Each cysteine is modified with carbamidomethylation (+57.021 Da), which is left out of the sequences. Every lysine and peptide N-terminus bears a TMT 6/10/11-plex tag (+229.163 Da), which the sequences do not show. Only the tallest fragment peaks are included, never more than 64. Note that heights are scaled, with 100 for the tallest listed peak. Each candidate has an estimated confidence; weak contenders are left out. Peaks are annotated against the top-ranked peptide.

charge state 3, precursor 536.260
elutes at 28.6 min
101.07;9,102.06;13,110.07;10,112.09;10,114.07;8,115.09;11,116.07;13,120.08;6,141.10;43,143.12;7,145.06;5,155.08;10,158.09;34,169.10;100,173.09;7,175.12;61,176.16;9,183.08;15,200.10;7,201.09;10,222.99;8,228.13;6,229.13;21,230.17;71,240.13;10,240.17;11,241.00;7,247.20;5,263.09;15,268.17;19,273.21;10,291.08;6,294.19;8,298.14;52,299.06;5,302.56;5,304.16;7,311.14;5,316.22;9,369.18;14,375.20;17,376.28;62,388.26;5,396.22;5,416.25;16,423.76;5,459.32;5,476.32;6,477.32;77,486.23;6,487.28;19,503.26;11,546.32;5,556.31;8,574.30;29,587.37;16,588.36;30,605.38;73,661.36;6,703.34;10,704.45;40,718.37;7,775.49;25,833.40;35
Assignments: 230.17 (tag ion), 175.12 (y1), 833.40 (b6), 158.09 (y1-NH3), 574.30 (y5), 487.28 (b2), 375.20 (y3), 416.25 (b1), 102.06 (immonium E), 503.26 (y4), 703.34 (y6), 112.09 (immonium R-NH3), 101.07 (immonium Q), 556.31 (b3-H2O), 304.16 (y2), 718.37 (b5), 661.36 (b4), 486.23 (y4-NH3), 546.32 (a3), 388.26 (a1)
Proposed peptide: WASSGDAEAQAER
Confidence: 99%
Competing matches: none
PTMs: only the fixed ones
Formula: C64[13C]4H104N19[15N]O25
Theoretical neutral mass: 1605.7586 Da
Bonds covered: 11 of 12
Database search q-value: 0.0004
Protein: Kelch-like protein 40 (Klhl40, Q9D783)
Protein positions: 201-213
Protein's organism: Mus musculus
Measured neutral mass: 1605.758 Da

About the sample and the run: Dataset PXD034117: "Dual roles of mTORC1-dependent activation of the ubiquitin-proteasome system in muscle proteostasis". Species: Mus musculus. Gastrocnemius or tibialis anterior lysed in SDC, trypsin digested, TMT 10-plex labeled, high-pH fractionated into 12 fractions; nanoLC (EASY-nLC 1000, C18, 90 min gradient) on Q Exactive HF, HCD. Experimental condition: material: skeletal muscle. The digest was prepared with trypsin. Analysis was carried out on Q Exactive HF.